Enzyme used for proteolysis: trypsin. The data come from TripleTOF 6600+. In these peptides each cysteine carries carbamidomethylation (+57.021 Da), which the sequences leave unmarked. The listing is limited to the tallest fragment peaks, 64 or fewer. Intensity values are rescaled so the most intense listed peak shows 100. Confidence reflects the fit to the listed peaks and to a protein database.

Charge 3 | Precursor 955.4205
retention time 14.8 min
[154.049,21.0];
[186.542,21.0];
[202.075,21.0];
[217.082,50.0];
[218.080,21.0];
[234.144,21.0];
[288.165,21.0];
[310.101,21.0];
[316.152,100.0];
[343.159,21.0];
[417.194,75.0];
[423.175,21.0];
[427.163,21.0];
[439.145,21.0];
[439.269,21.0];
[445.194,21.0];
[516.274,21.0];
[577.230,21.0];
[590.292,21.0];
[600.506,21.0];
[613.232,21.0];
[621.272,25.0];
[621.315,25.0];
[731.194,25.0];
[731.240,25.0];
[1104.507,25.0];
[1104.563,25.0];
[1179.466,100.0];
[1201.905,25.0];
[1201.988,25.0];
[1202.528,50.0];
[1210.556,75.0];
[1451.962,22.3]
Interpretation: SEVEPDVKNEESENVDEETDQIDSK [0.90]
PTMs: none; Molecular formula: C115H182N30O55; Monoisotopic mass: 2863.2367 Da; Error: +1.0 ppm; Bond coverage: 6 of 24; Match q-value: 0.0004; Neutral mass: 2863.240 Da; Order not shown by the fragments: S1-E2, P5-D6, V7-Q21, I22-D23, S24-K25
Ions assigned: {"y2": 234.14, "y19^2+": 1104.51, "y21^2+": 1210.56, "b2": 217.08, "b3": 316.15, "b4": 445.19, "b21^2+": 1201.99, "internal ENV": 343.16}